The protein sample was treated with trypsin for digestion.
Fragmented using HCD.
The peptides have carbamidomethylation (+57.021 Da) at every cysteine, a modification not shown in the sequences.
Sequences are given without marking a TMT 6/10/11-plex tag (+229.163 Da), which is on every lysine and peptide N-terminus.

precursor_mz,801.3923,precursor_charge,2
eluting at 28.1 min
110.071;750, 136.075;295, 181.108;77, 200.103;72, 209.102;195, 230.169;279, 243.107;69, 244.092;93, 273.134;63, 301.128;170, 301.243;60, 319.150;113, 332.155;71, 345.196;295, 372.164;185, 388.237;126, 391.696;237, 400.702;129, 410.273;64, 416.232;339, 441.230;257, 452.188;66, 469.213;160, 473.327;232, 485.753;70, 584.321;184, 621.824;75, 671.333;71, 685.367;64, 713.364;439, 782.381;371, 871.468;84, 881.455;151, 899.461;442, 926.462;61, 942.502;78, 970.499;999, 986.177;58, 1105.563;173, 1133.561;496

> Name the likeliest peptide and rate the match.
DAPAESVAYHAQN (prob. 0.99)

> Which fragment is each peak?
y3 (332.155), y4 (469.213), b1 (345.196), b2 (416.232), b4 (584.321), b5 (713.364), b7 (899.461), b8 (970.499), b9 (1133.561), b11^2 (671.333), y2-18 (243.107), y2-17 (244.092), y4-17 (452.188), b6-18 (782.381), b7-18 (881.455), a2 (388.237), a5 (685.367), a7 (871.468), a8 (942.502), a9 (1105.563), int HA-28 (181.108), int AQ (200.103), int HA (209.102), int YH-28 (273.134), int YH (301.128), int AYH (372.164), immonium H (110.071), immonium Y (136.075), whole tag (230.169)

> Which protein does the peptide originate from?
Activity-dependent neuroprotector homeobox protein (ADNP, Q9H2P0, Homo sapiens), residues 573 to 585; it is shared, with other genes numbering 1.

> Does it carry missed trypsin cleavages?
No missed sites.

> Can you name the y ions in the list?
y3 and y4.

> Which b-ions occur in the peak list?
b1, b2, b4, b5, b7, b8, b9 and b11.